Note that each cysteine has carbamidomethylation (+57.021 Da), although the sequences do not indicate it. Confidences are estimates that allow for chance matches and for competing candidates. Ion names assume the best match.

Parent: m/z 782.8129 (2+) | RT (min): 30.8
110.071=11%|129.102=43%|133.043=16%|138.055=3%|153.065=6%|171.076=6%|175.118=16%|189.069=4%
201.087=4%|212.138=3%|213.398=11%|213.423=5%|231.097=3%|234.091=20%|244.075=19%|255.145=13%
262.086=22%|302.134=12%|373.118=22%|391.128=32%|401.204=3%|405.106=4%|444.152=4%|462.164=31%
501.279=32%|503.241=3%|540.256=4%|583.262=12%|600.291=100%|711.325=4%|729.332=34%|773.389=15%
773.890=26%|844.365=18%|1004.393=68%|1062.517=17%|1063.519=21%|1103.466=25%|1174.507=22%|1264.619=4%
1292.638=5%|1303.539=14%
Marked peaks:
* 175.118 = y1
* 503.241 = y4
* 600.291 = y5
* 729.332 = y6
* 844.365 = y7
* 1004.393 = y8
* 1103.466 = y9
* 1174.507 = y10
* 1303.539 = y11
* 262.086 = b2
* 391.128 = b3
* 462.164 = b4
* 583.262 = y5-NH3
* 711.325 = y6-H2O
* 244.075 = b2-H2O
* 373.118 = b3-H2O
* 444.152 = b4-H2O
* 133.043 = a1
* 234.091 = a2
* 201.087 = int(EA)
* 231.097 = int(TE)
* 302.134 = int(TEA)
* 401.204 = int(TEAV)
* 405.106 = int(CDE)
Potential peptides: {"CTEAVCDEPPCAR": 0.99}
PTMs: only the fixed ones
Chemical formula: C60H97N19O24S3
Calculated monoisotopic mass: 1563.6116 Da
Precursor error: -0.2 ppm
Bond coverage: 9 of 12
Protein match: Uncharacterized protein (DPMN_083226, A0A9D4BI20)
Organism: Dreissena polymorpha
Measured neutral mass: 1563.611 Da
Order taken from the database: C1-T2, P10-A12

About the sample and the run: The origin of the sample is Dreissena polymorpha. The digestion used trypsin. Instrument used: Q Exactive HF.